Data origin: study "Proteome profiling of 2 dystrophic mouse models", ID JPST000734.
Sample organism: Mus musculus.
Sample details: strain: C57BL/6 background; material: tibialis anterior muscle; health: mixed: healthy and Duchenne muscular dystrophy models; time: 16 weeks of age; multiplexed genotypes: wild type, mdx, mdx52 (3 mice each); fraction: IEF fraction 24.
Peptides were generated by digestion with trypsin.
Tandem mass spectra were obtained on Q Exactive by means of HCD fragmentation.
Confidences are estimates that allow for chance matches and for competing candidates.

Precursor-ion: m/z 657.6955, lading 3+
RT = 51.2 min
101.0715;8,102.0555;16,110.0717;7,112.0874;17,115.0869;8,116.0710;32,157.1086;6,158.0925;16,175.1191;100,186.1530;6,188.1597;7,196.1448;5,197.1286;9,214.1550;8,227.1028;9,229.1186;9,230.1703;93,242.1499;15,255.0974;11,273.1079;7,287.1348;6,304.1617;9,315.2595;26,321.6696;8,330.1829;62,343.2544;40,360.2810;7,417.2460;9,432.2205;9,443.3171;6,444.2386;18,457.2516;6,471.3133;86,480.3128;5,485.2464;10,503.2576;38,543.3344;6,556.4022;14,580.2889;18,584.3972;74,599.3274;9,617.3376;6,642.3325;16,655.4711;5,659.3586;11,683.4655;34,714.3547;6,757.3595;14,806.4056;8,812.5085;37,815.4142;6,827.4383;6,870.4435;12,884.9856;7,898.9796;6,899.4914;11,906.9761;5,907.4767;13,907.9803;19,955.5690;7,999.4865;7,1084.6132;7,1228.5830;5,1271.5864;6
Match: (+229.16)-IQLVEE(+14.02)ELDRAQER
How sure: 0.90
Lower-ranked matches: none
Molecular formula: C81[13C]4H144N23[15N]O29 | Mass error: +0.6 ppm | Share of listed intensity explained: 81% | Bonds covered: 12 of 13 | Neutral mass: 1970.065 Da | Residues whose order the peaks leave open: L8-D9
Assigned peaks: {"y1 +R": 175.1191, "y2 +E": 304.1617, "y3 +Q": 432.2205, "y4 +A": 503.2576, "y5 +R": 659.3586, "y5(2+)": 330.1829, "y7(2+) +LD": 444.2386, "y9(2+) +E(+14.02)E": 580.2889, "b1 +(+229.16)-I": 343.2544, "b2 +Q": 471.3133, "b3 +L": 584.3972, "b4 +V": 683.4655, "b5 +E": 812.5085, "b6 +E(+14.02)": 955.5690, "b7 +E": 1084.6132, "b13(2+)": 898.9796, "y1-H2O": 157.1086, "y1-NH3": 158.0925, "y2-NH3": 287.1348, "y4-H2O": 485.2464, "y5-NH3": 642.3325, "y5-NH3(2+)": 321.6696, "y6-NH3": 757.3595, "y7-NH3": 870.4435, "y8-NH3": 999.4865, "y10-NH3": 1271.5864, "y13-NH3(2+)": 806.4056, "a1": 315.2595, "a2": 443.3171, "a3": 556.4022, "a4": 655.4711, "int. QL-CO": 214.1550, "int. VE": 229.1186, "int. QL": 242.1499, "int. EE(+14.02)-H2O": 255.0974, "int. EE(+14.02)": 273.1079, "imm Q": 101.0715, "imm E": 102.0555, "imm R-NH3": 112.0874, "intact tag": 230.1703}